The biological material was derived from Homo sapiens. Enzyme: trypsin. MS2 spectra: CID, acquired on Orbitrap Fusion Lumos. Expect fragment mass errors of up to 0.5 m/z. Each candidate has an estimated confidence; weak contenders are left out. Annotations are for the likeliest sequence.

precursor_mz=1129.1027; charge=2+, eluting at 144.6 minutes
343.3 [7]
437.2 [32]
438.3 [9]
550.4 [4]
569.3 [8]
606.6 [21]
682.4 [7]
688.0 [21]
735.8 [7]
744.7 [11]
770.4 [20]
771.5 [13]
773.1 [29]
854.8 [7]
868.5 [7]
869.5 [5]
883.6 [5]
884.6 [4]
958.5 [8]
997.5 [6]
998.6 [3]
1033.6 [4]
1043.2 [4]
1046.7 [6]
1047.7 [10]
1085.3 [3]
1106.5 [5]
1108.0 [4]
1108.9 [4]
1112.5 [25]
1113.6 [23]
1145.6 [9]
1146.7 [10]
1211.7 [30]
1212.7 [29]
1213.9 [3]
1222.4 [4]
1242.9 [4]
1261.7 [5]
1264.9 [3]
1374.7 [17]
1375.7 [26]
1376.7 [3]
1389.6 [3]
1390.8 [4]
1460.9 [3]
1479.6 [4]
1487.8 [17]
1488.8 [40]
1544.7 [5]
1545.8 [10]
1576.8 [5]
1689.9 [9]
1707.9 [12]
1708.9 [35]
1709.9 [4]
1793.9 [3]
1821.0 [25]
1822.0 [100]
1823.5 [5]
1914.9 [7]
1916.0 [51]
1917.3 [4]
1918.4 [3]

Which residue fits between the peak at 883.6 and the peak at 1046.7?
That is a gap of 163.1, so it matches tyrosine (Y) (residue mass 163.1).

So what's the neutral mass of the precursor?
Neutral mass = 2 × (m/z − 1.00728) = 2256.191 Da.

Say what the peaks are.
b1+ = 343.3; y4+ = 437.2; y4+ M+1 = 438.3; y5+ = 550.4; b3+ = 569.3; b4+ = 682.4; y7+ = 770.4; b6+ = 868.5; y8+ = 883.6; b7+ = 997.5; b7+ M+1 = 998.6; y9+ = 1046.7; b8+ = 1112.5; y10+ = 1145.6; b9+ = 1211.7; b10+ = 1374.7; y12+ = 1389.6; b11+ = 1487.8; b12+ = 1544.7; b13-H2O+ = 1689.9; b13+ = 1707.9; b14+ = 1821.0; y17+ = 1914.9

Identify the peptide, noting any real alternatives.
{"[TMT6plex]-IPELGEEDVYIGYLPLAH": "secure"}

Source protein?
Fatty acid CoA ligase Acsl3 (ACSL3, O95573), residues 315 to 332.